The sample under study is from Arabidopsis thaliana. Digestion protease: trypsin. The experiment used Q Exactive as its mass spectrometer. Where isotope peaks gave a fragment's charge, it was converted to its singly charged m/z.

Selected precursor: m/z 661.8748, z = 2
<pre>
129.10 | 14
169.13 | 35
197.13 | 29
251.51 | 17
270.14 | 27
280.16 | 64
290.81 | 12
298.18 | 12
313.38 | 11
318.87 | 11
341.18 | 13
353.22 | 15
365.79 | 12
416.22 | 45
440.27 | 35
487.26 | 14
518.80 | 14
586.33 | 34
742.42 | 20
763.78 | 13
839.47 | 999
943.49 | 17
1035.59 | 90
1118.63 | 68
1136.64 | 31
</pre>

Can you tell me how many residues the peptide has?
The peptide is 14 residues long.

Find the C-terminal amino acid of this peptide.
It is arginine (R).

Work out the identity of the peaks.
416.22 y4
487.26 y5 +A
586.33 y6 +V
742.42 y8 +GV
839.47 y9 +P
1035.59 y11 +PV
1136.64 y12 +T
1118.63 y12-H2O
270.14 b3-H2O
169.13 internal-PV-CO
197.13 internal-PV
280.16 internal-TPV-H2O
298.18 internal-TPV
353.22 internal-VPGV

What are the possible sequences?
  VSTPVPGVVAPGSR (0.99)

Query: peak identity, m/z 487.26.
You are looking at y5 at m/z 487.26, which corresponds to the last 5 residues (APGSR), charge 1+.

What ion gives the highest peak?
m/z 839.47 is due to y9, that is, the last 9 residues (PGVVAPGSR), charge 1+.